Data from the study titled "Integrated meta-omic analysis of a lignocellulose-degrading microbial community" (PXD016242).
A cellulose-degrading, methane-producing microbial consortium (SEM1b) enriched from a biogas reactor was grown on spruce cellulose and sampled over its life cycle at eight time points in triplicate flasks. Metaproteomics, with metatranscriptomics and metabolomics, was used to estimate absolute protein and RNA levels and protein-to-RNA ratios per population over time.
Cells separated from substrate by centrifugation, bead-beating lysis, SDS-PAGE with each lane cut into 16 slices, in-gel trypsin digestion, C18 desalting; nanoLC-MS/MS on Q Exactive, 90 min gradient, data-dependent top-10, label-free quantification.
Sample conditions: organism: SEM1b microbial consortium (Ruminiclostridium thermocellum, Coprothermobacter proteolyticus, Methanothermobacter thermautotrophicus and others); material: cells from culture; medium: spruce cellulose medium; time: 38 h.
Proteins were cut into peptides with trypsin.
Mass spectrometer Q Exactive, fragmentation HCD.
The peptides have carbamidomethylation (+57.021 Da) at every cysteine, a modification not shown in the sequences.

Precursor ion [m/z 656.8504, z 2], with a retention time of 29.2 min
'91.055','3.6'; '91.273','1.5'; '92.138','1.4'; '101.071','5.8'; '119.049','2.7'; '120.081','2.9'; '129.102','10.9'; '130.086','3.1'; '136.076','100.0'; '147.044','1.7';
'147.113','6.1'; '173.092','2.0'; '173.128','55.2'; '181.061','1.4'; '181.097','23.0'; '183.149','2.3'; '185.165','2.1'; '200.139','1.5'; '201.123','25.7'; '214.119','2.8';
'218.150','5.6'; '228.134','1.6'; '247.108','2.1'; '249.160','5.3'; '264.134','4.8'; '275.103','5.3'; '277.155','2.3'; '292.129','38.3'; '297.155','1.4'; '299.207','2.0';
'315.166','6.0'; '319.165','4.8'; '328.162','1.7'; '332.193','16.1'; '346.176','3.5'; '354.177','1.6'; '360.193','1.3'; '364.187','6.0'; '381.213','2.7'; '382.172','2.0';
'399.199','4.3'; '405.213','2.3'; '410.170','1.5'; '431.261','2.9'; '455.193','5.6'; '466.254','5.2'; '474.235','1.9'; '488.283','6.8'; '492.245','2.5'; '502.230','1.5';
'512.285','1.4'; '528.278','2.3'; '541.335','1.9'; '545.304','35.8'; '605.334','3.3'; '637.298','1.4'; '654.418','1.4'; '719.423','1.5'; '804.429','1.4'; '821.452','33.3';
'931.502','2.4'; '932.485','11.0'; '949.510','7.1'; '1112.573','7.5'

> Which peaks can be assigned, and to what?
* 147.113 = y1
* 218.150 = y2
* 332.193 = y3
* 431.261 = y4
* 488.283 = y5
* 545.304 = y6
* 821.452 = y8
* 949.510 = y9
* 1112.573 = y10
* 201.123 = b2
* 364.187 = b3
* 492.245 = b4
* 129.102 = y1-H2O
* 130.086 = y1-NH3
* 200.139 = y2-H2O
* 315.166 = y3-NH3
* 528.278 = y6-NH3
* 804.429 = y8-NH3
* 932.485 = y9-NH3
* 346.176 = b3-H2O
* 474.235 = b4-H2O
* 637.298 = b5-H2O
* 173.128 = a2
* 214.119 = int(VN)
* 228.134 = int(IGG)
* 249.160 = int(LY-CO)
* 264.134 = int(YQ-CO)
* 277.155 = int(LY)
* 292.129 = int(YQ)
* 328.162 = int(GGVN)
* 405.213 = int(LYQ)
* 455.193 = int(YQY)
* 101.071 = Imm-Q
* 136.076 = Imm-Y

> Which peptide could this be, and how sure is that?
1. SLYQYIGGVNAK	99%